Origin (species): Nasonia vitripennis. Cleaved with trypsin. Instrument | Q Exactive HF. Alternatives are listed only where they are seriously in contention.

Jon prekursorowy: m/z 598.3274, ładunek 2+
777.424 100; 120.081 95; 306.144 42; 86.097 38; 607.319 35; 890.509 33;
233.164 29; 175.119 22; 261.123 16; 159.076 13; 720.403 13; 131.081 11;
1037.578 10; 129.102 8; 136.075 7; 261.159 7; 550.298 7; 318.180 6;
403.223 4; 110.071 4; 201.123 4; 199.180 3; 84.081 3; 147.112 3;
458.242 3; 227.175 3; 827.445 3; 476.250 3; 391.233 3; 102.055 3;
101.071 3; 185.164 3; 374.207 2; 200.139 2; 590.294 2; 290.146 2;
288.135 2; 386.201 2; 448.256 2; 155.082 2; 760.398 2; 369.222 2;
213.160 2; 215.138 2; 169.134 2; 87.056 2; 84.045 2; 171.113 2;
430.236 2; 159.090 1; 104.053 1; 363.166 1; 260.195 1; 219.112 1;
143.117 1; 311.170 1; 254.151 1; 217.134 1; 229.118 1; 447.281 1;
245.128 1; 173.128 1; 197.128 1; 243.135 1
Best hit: SAFIGLGFLDR, firm
PTMs: none; Molecular formula: C56H86N14O15; Monoisotopic mass: 1194.6397 Da; Precursor mass error: +0.5 ppm; Backbone bonds with an ion: 8 of 10; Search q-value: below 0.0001; From protein: NECAP PHear domain-containing protein (A0A7M7QHG1); Location: 104-114; Residues whose order the peaks leave open: S1-A2, F8-L9
Ions assigned:
777.424,y7
120.081,imm(F)
306.144,b3
86.097,imm(L/I)
607.319,y5
890.509,y8
233.164,int FI-CO
175.119,y1
159.076,b2
720.403,y6
131.081,a2
1037.578,y9
261.159,int FI
550.298,y4
318.180,int FIG
201.123,int LD-CO
458.242,b5-H2O
476.250,b5
590.294,y5-NH3
290.146,y2
288.135,b3-H2O
386.201,y3-NH3
448.256,a5
760.398,y7-NH3
171.113,int IG
219.112,int AF
143.117,int IG-CO
229.118,int LD